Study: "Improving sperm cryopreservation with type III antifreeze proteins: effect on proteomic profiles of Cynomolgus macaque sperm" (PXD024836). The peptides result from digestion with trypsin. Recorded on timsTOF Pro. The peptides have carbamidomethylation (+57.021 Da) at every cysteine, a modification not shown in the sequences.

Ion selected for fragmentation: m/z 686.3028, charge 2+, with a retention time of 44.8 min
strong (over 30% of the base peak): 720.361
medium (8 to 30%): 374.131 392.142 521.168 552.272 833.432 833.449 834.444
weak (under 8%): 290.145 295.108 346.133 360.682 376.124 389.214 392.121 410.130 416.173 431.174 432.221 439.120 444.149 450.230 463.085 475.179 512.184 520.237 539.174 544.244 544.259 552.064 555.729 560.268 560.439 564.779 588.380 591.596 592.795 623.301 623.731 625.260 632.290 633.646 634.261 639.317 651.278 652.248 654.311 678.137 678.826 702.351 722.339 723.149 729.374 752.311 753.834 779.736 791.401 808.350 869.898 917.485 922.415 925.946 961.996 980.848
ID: EDFM(ox)LPAYVDR, 90%
Modified residues: oxidation on M4
Elemental formula: C61H90N14O20S
Mass error: -19.4 ppm
Share of listed intensity explained: 50%
Cleavages seen: 7 of 10
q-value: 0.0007
Observed mass: 1370.591 Da
Termini: one end was not made by the enzyme
Peak annotations: y2+ (290.145); y3+ (389.214); y4+ (552.272); y5+ (623.301); y6+ (720.361); y6++ (360.682); y7+ (833.449); b3+ (392.142); b4+ (539.174); b5+ (652.248); y6-H2O+ (702.351); b3-H2O+ (374.131); b4-CH4SO+ (475.179); b4-H2O+ (521.168); b5-H2O+ (634.261); prec-CH4SO++ (654.311); int. FM(ox) (295.108)